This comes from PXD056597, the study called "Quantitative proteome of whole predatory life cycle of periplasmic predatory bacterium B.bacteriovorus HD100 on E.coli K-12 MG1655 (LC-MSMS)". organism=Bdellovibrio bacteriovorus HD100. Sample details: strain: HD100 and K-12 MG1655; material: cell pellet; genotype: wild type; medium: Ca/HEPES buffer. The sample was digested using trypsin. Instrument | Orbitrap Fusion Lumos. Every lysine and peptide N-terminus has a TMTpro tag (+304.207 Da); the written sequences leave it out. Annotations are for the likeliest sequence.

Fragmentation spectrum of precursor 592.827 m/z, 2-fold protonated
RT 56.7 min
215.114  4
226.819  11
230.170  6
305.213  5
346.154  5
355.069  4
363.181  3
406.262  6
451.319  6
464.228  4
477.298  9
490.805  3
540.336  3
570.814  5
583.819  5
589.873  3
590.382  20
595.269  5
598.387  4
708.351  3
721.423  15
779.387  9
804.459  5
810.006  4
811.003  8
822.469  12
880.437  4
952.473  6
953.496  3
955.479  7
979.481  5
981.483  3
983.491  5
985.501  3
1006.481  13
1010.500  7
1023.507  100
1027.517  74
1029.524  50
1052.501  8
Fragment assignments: y3 +MGR (363.18); y4 +T (464.23); y5 +M (595.27); y6 +L (708.35); y7 +A (779.39); b1 +T (406.26); b2 +A (477.30); b3 +L (590.38); b4 +M (721.42); b5 +T (822.47); y2-NH3 (215.11); y3-NH3 (346.15); b5-H2O (804.46); p-H2O²⁺ (583.82); intact tag (305.21)
Sequence: TALMTMGR (0.75); or TAIMTMGR (0.25)
The I/L forms fit the peaks equally well.
Observed mass: 1183.639 Da